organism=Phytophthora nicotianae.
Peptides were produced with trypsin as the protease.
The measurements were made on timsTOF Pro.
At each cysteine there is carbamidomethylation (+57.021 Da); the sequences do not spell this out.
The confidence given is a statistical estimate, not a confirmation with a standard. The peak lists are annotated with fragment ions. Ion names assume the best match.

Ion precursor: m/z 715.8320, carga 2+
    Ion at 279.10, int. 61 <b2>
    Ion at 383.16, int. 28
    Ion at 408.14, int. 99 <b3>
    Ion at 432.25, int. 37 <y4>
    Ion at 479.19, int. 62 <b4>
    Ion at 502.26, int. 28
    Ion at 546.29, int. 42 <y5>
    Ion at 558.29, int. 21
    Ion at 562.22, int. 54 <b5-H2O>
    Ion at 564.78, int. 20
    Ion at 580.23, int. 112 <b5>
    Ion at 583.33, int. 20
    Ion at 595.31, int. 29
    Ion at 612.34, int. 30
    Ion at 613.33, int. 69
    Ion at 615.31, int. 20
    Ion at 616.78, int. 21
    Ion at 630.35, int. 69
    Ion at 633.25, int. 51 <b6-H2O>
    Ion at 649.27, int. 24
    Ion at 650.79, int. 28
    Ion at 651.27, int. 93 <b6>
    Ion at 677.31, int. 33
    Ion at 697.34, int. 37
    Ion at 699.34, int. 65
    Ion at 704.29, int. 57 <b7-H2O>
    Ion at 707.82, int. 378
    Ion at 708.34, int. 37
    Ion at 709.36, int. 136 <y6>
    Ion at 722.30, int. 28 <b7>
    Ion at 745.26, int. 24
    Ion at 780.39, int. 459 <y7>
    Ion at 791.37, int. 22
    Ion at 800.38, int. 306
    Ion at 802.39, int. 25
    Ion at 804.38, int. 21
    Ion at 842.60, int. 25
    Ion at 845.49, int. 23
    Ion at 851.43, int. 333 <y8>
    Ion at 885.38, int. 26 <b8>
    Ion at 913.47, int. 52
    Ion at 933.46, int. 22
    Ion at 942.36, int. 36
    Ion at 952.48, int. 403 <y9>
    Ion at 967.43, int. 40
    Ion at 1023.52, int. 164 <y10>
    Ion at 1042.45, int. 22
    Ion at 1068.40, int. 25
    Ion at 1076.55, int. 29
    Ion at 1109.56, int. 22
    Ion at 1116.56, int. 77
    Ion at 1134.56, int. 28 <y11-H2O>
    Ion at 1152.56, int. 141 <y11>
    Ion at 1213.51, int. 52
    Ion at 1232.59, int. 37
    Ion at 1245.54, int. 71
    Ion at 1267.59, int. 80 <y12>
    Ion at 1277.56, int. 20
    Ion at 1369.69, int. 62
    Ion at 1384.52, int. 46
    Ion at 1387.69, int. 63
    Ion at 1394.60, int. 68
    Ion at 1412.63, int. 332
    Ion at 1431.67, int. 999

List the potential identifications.
#1 YDEATAAYNDGLK (0.99)